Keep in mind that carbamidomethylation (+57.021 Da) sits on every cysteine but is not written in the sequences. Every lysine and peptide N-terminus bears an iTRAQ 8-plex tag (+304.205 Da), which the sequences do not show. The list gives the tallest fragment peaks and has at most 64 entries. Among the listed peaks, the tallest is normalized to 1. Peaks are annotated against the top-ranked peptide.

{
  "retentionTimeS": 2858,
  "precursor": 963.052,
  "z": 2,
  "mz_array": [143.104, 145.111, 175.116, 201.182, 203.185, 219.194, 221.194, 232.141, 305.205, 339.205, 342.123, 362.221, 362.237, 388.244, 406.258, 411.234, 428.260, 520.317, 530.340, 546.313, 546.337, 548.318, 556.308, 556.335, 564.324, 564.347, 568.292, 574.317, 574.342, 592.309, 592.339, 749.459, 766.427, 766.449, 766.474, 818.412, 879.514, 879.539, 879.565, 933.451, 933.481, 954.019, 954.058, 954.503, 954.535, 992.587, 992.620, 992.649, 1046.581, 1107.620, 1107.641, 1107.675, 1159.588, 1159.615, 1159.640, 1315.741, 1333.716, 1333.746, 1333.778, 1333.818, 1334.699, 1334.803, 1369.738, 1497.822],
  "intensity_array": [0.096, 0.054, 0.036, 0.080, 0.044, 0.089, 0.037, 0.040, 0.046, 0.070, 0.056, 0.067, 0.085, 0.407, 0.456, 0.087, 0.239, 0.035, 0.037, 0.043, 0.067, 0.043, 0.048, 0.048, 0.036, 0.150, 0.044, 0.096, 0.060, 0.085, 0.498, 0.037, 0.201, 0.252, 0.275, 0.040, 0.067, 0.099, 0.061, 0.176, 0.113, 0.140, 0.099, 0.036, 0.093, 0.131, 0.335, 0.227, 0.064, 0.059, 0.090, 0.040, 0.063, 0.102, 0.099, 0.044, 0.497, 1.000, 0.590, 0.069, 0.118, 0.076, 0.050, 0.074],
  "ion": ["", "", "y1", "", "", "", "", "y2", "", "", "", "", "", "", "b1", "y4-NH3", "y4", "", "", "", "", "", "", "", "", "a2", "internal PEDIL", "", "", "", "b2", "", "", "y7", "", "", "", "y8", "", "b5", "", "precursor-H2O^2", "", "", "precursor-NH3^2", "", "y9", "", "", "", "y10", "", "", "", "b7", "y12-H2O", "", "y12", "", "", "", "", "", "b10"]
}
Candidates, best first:
* TWPEDILPLQPVGR: firm
Modifications: only the fixed ones; Chemical formula: C82[13C]7H141N22[15N]O24; Matched intensity: 45%; Neutral mass: 1924.089 Da

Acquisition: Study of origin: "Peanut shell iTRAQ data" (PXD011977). Sampled organism(s): Arachis hypogaea. Sample details: run type: fraction series; material: shell; extract: high-pH reversed-phase peptide fraction; itraq channels: mixed treatment conditions. The proteins underwent trypsin digestion. Measurements were performed with TripleTOF 5600 as the instrument.